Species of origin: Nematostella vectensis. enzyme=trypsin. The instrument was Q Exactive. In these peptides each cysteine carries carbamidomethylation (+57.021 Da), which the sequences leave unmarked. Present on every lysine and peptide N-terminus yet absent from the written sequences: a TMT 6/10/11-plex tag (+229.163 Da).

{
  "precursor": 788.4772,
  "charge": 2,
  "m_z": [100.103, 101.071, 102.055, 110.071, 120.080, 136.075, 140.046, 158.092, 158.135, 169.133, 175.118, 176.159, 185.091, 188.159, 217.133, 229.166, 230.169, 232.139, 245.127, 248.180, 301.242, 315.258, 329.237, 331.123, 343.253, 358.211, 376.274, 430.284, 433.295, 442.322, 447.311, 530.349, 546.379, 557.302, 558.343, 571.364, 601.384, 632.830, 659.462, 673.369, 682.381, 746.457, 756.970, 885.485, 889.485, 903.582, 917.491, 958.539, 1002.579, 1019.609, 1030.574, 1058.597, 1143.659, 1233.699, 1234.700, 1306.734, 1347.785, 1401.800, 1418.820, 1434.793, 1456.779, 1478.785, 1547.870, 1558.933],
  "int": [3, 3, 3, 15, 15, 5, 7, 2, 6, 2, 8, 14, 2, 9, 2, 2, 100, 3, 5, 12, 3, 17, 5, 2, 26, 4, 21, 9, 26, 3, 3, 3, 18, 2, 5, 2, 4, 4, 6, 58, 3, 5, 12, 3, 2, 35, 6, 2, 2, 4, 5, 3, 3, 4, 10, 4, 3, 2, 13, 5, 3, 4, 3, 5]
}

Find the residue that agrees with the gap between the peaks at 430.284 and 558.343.
Delta = 128.059; match: glutamine (Q) (residue mass 128.059).

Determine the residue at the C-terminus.
It is lysine (K).

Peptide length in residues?
Residue count: 10.

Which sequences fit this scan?
ISQDPFILGK - 0.99

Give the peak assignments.
y1 376.274; y2 433.295; y3 546.379; y4 659.462; y6 903.582; y9 1233.699; b1 343.253; b2 430.284; b3 558.343; b4 673.369; b6 917.491; b7 1030.574; b8 1143.659; a1 315.258; a3 530.349; a7 1002.579; internal PF-CO 217.133; internal PF 245.127; internal SQD 331.123; internal PFI 358.211; immonium Q 101.071; immonium F 120.080; intact tag 230.169

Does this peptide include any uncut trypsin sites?
None present.